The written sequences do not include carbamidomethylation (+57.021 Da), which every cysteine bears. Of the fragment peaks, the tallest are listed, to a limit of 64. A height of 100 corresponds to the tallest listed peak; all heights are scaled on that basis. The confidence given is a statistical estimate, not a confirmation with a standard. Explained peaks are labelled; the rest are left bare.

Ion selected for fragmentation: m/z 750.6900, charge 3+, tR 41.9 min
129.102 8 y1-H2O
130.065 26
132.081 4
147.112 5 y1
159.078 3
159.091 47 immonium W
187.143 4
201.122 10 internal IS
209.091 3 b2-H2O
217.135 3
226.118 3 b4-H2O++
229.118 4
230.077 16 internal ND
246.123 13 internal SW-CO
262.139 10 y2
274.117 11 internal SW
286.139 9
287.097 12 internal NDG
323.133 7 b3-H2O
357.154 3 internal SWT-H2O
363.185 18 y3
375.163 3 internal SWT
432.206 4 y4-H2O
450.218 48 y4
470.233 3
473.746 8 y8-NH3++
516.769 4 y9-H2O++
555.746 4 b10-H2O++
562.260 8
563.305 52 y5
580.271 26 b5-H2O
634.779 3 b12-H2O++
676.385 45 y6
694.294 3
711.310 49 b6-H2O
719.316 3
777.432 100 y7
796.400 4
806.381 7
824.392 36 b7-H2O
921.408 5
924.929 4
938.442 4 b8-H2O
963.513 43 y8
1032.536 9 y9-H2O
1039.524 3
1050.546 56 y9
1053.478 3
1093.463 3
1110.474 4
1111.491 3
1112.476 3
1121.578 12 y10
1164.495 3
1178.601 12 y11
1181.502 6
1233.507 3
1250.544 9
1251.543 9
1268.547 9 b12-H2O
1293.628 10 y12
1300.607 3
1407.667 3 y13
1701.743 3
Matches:
1. EPNKEMINDGASWTIISTDK at M+1 90%
Modifications: none
Elemental formula: C96H153N25O35S
Theoretical neutral mass: 2248.0682 Da
Explained intensity: 83%
Bond coverage: 13 of 19
Source protein: Recombining binding protein suppressor of hairless (RBPJ, Q06330)
Protein positions: 316-335
Measured neutral mass: 2249.048 Da (M+1 peak)
Order not shown by the fragments: E1-I7

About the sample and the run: The sample comes from Homo sapiens. The digest was prepared with trypsin. Which fragmentation method? HCD.